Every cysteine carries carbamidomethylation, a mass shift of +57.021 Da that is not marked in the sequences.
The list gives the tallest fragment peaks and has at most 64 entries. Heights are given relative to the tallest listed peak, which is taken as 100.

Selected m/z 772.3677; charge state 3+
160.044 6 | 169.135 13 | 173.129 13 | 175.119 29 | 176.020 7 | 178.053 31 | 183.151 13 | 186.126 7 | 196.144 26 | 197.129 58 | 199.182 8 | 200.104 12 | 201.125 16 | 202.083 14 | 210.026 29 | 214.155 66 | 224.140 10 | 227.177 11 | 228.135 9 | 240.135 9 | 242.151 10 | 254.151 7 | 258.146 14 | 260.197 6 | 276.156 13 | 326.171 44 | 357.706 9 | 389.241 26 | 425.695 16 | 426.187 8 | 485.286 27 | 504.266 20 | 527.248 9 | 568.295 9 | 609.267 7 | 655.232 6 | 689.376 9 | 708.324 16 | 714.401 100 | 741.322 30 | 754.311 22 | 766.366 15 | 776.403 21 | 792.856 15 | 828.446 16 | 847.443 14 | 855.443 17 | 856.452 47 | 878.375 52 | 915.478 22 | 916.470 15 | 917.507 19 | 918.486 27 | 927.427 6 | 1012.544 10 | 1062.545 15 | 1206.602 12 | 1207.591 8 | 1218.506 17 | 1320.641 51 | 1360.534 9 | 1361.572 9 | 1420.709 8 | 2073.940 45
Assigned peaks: 276.156 is y2 +EK; 389.241 is y3 +I; 504.266 is y4 +D; 714.401 is y6 +PL; 357.706 is y6++; 828.446 is y7 +N; 915.478 is y8 +S; 1062.545 is y9 +F; 1206.602 is y11 +GS; 1320.641 is y12 +N; 2073.940 is y19; 242.151 is b2 +QI; 258.146 is y2-H2O; 224.140 is b2-H2O; 741.322 is b7-H2O; 878.375 is b8-H2O; 214.155 is a2; 766.366 is prec-H2O+++; 173.129 is int(IS-CO); 201.125 is int(IS); 202.083 is int(SN); 326.171 is int(PLD); 568.295 is int(PLDIE)
What it could be: {"QISNSNDHVNGSFSNPLDIEK": "near certain"}
Modifications: none
Monoisotopic mass: 2314.0826 Da
Mass error: -0.6 ppm
Cleavages seen: 10 of 20
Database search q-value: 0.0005
Protein: Phosphoribosylaminoimidazole carboxylase (ADE2, P21264)
Residues: 41-61
Organism: Saccharomyces cerevisiae
Precursor neutral mass: 2314.081 Da

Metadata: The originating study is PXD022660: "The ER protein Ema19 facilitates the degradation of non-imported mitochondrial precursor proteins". The study covers Chlamydomonas reinhardtii and Saccharomyces cerevisiae. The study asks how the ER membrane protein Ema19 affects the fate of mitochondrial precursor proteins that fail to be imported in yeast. Yeast grown in full glucose medium, glass-bead lysis, GFP-Trap pull-down, on-bead trypsin digest, C18 stage tips; 30 cm C18 column, 90 min gradient, Q Exactive HF, data-dependent top15 HCD. Recorded for this sample: material: cell lysate; medium: full medium with 2% glucose; extract: GFP-Trap co-immunoprecipitation, on-bead tryptic digest. The protease used was trypsin. The spectra were recorded on Q Exactive HF. These are deconvoluted peaks, so an ion of higher charge, the precursor included, can appear at its 1+ m/z.